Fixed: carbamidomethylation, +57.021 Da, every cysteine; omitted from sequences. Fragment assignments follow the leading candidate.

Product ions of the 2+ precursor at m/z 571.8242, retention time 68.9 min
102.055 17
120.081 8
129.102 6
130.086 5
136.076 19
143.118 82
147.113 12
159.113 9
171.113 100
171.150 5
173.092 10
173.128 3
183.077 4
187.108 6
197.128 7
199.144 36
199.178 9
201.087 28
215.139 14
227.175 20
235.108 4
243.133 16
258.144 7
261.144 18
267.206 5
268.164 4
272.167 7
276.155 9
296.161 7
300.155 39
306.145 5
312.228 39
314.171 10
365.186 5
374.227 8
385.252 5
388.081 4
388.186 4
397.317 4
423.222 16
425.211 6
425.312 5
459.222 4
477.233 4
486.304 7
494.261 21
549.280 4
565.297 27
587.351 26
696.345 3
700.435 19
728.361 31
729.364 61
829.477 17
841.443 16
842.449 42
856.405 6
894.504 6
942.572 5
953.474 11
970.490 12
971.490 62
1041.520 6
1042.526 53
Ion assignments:
y3 385.25
y4 486.30
y5 587.35
y6 700.44
y7 829.48
b2 201.09
b3 314.17
b2-H2O 183.08
b3-H2O 296.16
a1 102.06
a2 173.09
Possible identities: {"EALEITTLPR": "99%"}
Mods: none | Matched intensity: 14% | Bonds covered: 6 of 9 | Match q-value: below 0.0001 | Observed mass: 1141.634 Da | Order not shown by the fragments: E1-A2, L8-R10
Probable co-eluting peptide: VAELYAAFEK, 2+, precursor 570.80. Ions: y1 147.11, b2 171.11, y2 276.16, b3 300.16, y3 423.22, y4 494.26, y5 565.30, y6 728.36, y7 841.44, y8 970.49, y9 1041.52

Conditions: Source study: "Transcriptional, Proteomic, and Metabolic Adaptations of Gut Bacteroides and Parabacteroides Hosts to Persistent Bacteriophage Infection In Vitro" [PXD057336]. Proteins were cut into peptides with trypsin. Run on Orbitrap Exploris 480, fragmented with HCD.